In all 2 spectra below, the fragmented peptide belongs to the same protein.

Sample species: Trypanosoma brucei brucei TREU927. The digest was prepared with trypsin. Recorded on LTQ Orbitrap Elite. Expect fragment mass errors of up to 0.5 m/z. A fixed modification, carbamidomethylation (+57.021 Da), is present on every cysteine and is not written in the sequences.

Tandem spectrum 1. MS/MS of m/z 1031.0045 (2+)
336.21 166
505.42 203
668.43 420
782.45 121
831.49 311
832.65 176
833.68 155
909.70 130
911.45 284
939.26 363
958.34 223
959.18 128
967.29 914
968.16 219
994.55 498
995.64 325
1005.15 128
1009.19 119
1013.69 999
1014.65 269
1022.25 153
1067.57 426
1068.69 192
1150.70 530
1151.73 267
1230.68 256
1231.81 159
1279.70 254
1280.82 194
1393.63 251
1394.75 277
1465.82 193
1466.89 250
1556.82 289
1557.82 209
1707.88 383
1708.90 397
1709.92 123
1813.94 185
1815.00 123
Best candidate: KPQNQWEGVYYYSGITK
Conf.: almost certain, 99%
Not ruled out: none in contention
Ions assigned: b3-H2O+ at 336.21, y5+ at 505.42, y6+ at 668.43, b6+ at 782.45, y7+ at 831.49, y7+ M+1 at 832.65, y15-H2O++ at 909.70, b7+ at 911.45, y16++ at 967.29, y8+ at 994.55, y8+ M+1 at 995.64, precursor-H2O++ at 1022.25, b9+ at 1067.57, b9+ M+1 at 1068.69, y10+ at 1150.70, y10+ M+1 at 1151.73, b10+ at 1230.68, b10+ M+1 at 1231.81, y11+ at 1279.70, y11+ M+1 at 1280.82, b11+ at 1393.63, y12+ at 1465.82, b12+ at 1556.82, b12+ M+1 at 1557.82, y14+ at 1707.88, y14+ M+1 at 1708.90, b15+ at 1813.94, b15+ M+1 at 1815.00

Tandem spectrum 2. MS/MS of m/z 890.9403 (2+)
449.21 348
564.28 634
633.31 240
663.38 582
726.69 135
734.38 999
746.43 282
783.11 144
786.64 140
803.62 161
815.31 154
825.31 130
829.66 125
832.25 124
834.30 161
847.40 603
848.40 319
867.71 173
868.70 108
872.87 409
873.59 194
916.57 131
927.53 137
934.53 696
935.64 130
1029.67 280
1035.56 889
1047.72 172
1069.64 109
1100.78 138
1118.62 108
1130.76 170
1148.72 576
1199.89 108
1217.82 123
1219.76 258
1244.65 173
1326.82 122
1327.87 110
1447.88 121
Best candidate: WFDLALTSLAVDCGGR
Conf.: almost certain, 99%
Not ruled out: none in contention
Ions assigned: y4+ or b3+ at 449.21, y5+ at 564.28, b5+ at 633.31, y6+ at 663.38, y7+ at 734.38, b6+ at 746.43, y8+ or b7+ at 847.40, b8-H2O+ or y9-H2O+ at 916.57, y9+ at 934.53, y9+ M+1 at 935.64, b9-H2O+ at 1029.67, y10+ at 1035.56, b9+ at 1047.72, b10+ at 1118.62, y11+ at 1148.72, b11+ at 1217.82, y12+ at 1219.76, y14+ at 1447.88

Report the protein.
Pentacotripeptide-repeat region of PRORP domain-containing protein (Tb03.5L5.360, Q580V1).

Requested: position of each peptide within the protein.
KPQNQWEGVYYYSGITK (25-41), WFDLALTSLAVDCGGR (171-186).

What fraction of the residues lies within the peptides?
Sequence coverage is 6% (33 of 581 residues).